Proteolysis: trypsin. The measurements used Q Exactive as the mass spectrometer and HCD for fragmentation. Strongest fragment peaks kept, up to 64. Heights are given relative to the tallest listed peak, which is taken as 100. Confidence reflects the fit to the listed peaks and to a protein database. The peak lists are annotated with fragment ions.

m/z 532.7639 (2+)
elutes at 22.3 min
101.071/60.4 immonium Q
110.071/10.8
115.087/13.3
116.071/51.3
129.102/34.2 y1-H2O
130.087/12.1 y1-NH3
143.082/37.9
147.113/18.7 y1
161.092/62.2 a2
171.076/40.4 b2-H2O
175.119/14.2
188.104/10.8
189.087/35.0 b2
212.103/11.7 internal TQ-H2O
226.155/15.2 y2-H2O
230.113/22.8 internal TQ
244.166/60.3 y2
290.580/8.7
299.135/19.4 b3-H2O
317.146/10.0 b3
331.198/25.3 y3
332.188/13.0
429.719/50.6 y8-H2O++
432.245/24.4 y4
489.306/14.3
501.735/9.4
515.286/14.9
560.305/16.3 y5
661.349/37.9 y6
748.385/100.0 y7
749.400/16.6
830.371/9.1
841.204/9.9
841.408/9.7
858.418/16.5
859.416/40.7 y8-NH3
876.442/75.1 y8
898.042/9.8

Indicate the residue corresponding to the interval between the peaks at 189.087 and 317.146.
The separation is 128.059, consistent with glutamine (Q) at residue mass 128.059.

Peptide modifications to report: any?
None.

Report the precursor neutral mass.
Take the m/z, subtract 1.00728, multiply what remains by 2, and you get 1063.513 Da.

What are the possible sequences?
STQSTQTSPK, probability 99%

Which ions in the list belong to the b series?
b2 and b3.